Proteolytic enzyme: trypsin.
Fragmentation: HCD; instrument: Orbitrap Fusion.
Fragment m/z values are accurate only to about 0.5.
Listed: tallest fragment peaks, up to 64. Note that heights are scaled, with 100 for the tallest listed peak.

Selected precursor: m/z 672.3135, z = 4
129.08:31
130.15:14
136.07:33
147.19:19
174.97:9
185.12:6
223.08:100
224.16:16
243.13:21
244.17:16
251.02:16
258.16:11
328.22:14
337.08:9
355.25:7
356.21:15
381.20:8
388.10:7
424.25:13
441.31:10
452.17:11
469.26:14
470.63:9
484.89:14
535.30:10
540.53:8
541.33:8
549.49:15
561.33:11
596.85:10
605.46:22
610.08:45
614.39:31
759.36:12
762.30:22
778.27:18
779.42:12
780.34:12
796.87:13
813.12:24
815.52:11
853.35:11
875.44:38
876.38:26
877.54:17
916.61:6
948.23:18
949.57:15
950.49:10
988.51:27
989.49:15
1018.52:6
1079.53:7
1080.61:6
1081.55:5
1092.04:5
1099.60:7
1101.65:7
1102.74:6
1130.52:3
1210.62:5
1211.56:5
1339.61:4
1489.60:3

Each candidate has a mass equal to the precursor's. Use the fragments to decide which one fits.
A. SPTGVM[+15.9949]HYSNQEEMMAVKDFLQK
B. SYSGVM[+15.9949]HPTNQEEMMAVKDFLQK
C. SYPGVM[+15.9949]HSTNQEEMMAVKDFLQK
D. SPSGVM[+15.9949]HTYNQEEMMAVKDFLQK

Final answer: C, SYPGVM[+15.9949]HSTNQEEMMAVKDFLQK.

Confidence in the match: confident
Matched peaks:
129.08 → y_1-H2O
136.07 → imm. Y
147.19 → y_1
223.08 → a_2
251.02 → b_2
258.16 → y_2-NH3
388.10 → y_3
535.30 → y_4
540.53 → y_9(2+)
610.08 → b_11(2+)
778.27 → y_6
875.44 → b_8
876.38 → b_8 M+1
1018.52 → y_17(2+)
1079.53 → y_9
1080.61 → y_9 M+1
1092.04 → y_18(2+)
1210.62 → y_10
1339.61 → y_11